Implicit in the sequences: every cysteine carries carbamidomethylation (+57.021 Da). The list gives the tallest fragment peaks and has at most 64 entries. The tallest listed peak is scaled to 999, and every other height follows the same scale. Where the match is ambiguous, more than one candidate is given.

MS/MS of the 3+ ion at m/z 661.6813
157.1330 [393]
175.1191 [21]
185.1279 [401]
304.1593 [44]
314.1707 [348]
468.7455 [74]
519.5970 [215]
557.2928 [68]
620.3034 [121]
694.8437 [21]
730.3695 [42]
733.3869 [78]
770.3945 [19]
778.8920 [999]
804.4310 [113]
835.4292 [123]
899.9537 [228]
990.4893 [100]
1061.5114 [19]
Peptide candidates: {"ALELPAHLSDLFSREER": "very strong"}
Elemental formula: C87H139N25O28
Precursor mass error: -0.0 ppm
Share of listed intensity explained: 81%
Bonds covered: 8 of 16
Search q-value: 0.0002
Stretches of unproven order: A1-L2, H7-D10, L11-E15
Explained peaks: y13 2+ 778.8920, b2 185.1279, a2 157.1330, b3 314.1707, y15 2+ 899.9537, y14 2+ 835.4292, y7 2+ 468.7455, y14 3+ 557.2928, y2 304.1593, y12 2+ 730.3695, y1 175.1191, y11 2+ 694.8437, y13-NH3 2+ 770.3945
Probably mixed in: IYCTTTIAAGEAICEALK (3+), giving y5 620.3034, y6 733.3869, y7 804.4310, y9 990.4893

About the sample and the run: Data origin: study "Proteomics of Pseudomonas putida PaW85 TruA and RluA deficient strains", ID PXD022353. The material is from Pseudomonas putida KT2440. Sample details: strain: PaW85 (KT2440 isogenic); material: whole cells; genotype: truA deletion; medium: M9 glucose + casamino acids; time: mid-log phase. Digestion of the proteins employed trypsin. Instrument of acquisition: LTQ Orbitrap XL.